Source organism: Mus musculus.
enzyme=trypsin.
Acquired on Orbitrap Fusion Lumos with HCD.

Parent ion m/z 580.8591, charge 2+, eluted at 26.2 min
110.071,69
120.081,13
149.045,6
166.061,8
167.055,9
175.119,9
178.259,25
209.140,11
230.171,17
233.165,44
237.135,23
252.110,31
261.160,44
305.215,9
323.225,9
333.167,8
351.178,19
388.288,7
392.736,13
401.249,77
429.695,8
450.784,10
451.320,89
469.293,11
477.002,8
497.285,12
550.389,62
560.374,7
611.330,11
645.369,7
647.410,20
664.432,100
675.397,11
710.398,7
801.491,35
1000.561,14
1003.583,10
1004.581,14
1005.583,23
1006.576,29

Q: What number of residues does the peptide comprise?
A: Number of residues: 7.

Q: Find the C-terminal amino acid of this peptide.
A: Lysine, i.e. K.

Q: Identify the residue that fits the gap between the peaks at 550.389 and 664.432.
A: The residue mass of asparagine (N) is 114.043, which matches the gap of 114.043.

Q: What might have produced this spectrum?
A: FLVHNVK[TMTpro]
Posterior probability: 98%

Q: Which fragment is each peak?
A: 451.32 is y1 | 550.39 is y2 | 664.43 is y3 | 801.49 is y4 | 401.25 is y4^2+ | 450.78 is y5^2+ | 261.16 is b2 | 497.29 is b4 | 611.33 is b5 | 710.40 is b6 | 647.41 is y3-NH3 | 392.74 is y4-NH3^2+ | 233.17 is a2 | 469.29 is a4 | 209.14 is VH-CO internal | 237.14 is VH internal | 252.11 is HN internal | 351.18 is VHN internal | 110.07 is imm(H) | 120.08 is imm(F) | 305.22 is cleaved tag